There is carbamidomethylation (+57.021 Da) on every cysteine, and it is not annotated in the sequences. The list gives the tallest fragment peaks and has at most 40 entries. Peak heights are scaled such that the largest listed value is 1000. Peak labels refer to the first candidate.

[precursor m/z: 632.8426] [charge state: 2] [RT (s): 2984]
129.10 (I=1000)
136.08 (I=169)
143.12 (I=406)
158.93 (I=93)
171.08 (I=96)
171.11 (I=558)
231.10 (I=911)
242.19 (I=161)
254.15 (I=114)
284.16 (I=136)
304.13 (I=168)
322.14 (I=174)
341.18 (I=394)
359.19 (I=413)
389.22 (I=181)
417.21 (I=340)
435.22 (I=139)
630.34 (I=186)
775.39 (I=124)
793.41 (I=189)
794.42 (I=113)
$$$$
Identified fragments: 231.10 (y2+ +PD), 630.34 (y6+), 171.11 (b2+ +VA), 359.19 (b4+ +TS), 793.41 (b8+), 254.15 (b3-H2O+), 341.18 (b4-H2O+), 775.39 (b8-H2O+), 143.12 (a2+), 242.19 (int(IK)), 304.13 (int(YGT-H2O)), 322.14 (int(YGT)), 435.22 (int(IYGT)), 136.08 (immonium Y)
Top hit: VATSIYGTIKPD
Certainty: 90%
PTMs: none
Error: -0.3 ppm
Bonds covered: 5 of 11
From protein: Aldehyde-alcohol dehydrogenase (adhE, A0AAX1K2M4)
Location: 519-530
Peptide ends: one end was not made by the enzyme

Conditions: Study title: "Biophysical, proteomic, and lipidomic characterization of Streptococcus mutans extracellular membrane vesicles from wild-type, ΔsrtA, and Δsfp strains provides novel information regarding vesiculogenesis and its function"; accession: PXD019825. Taxonomy: Streptococcus mutans serotype C. Conditions of this sample: material: cytoplasmic membrane; medium: Terleckyj defined medium; genotype: srtA deletion. The sample was digested using trypsin. Instrument of acquisition: Q Exactive HF.